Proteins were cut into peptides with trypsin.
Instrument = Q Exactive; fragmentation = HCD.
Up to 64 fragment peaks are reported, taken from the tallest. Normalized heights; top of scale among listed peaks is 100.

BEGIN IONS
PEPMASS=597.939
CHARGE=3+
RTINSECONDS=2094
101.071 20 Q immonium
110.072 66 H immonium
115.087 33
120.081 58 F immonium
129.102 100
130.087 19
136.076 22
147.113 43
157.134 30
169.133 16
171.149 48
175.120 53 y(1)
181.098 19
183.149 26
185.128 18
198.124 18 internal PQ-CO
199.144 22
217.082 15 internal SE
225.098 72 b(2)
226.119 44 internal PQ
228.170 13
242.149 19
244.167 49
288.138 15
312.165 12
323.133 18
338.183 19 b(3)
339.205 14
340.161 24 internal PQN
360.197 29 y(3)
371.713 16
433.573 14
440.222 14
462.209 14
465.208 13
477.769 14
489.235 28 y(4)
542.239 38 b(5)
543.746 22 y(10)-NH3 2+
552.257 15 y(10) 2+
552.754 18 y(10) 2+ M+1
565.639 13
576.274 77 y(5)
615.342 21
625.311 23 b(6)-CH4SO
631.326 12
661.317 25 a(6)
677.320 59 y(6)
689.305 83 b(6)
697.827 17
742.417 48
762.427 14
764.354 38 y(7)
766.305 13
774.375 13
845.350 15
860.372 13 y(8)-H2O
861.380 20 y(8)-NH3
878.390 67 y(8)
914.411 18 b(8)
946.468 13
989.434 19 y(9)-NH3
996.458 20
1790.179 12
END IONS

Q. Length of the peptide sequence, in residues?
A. 16 residues in total.

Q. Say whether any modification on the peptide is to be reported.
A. Yes, as follows: oxidation on M5.

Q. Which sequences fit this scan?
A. SHLGM[Oxidation]FPQNSTSEANR, confident, 99%

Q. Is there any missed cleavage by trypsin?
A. None were missed.

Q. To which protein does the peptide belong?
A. Peptidyl-tRNA hydrolase 2, mitochondrial (Ptrh2, Q8R2Y8), residues 35 to 50.

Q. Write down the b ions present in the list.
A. b2, b3, b5, b6 and b8.